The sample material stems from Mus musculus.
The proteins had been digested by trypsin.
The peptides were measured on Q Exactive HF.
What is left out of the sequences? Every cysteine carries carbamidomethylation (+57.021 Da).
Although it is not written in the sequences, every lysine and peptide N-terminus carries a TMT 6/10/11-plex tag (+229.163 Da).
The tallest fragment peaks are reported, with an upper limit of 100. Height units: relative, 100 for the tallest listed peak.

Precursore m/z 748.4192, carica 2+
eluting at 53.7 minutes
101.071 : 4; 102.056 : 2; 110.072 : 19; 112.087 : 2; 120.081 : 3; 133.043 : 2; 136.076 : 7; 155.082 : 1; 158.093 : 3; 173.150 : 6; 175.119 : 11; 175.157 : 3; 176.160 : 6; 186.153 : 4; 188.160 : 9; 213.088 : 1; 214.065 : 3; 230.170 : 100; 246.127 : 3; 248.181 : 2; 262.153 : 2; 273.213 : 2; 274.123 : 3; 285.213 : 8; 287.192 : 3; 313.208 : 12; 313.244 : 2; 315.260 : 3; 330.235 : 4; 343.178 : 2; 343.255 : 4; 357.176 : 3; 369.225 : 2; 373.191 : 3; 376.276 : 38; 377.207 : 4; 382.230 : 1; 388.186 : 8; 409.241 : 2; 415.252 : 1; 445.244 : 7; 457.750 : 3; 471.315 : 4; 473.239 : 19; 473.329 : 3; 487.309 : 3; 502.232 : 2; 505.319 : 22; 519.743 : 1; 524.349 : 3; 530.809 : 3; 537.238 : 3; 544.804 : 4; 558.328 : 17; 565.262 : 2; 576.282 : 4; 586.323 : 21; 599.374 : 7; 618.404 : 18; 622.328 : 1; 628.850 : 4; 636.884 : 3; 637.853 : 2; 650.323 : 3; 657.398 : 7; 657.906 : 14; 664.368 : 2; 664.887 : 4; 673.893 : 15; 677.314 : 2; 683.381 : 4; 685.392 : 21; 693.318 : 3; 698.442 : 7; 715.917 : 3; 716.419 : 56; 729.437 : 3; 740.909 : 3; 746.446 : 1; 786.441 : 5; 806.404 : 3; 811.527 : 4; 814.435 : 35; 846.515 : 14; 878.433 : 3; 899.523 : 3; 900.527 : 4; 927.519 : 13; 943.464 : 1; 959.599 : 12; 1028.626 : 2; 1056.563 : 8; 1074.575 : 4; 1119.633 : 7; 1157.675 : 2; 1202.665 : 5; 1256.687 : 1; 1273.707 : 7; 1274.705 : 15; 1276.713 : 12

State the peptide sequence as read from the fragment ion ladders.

The precursor is at m/z 748.4192, its charge is 2+, and its neutral mass is 1494.824 Da.

y ladder, read from the C-terminal end, beginning with water plus a proton (19.018):
y1 376.276: +357.258 = K(+229.16)
y2 505.319: +129.043 = E
y3 618.404: +113.085 = L/I
y5 846.515: +228.111 = possibly D + L/I, or E + V, or M + P (order not shown)
y6 959.599: +113.084 = L/I
y7 1119.633: +160.034 = C(+57.02)
Step from the last y ion to MH+: 376.20 = M(+15.99) with the terminal +229.16

b series, read from the N-terminus, starting from a proton (1.007):
b1 377.207: +376.200 = M(+15.99) with the terminal +229.16
b2 537.238: +160.031 = C(+57.02)
b3 650.323: +113.085 = L/I
b5 878.433: +228.110 = possibly D + L/I, or E + V, or M + P (order not shown)
Subtract the last b ion from the whole peptide (MH+, less water): 599.39 = unidentified residues

The steps fix M[+15.9949]CL[gap 228.110]LEK, where a mass stands for residues that they leave open. Any L could be I.

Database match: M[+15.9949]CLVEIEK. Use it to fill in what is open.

- VE: calculated 228.111, observed 228.110
Peptide mass: 1494.819 Da (calculated).

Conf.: very strong
Marked peaks: 376.28 [y1], 505.32 [y2], 618.40 [y3], 846.52 [y5], 959.60 [y6], 1119.63 [y7], 377.21 [b1], 537.24 [b2], 650.32 [b3], 878.43 [b5], 487.31 [y2-H2O], 729.44 [y4-H2O], 415.25 [y5-NH3(2+)], 473.24 [b2-CH4SO], 586.32 [b3-CH4SO], 685.39 [b4-CH4SO], 814.44 [b5-CH4SO], 927.52 [b6-CH4SO], 1056.56 [b7-CH4SO], 622.33 [a3], 716.42 [precursor-CH4SO(2+)], 102.06 [immonium E], 133.04 [immonium C(cam)], 230.17 [intact tag]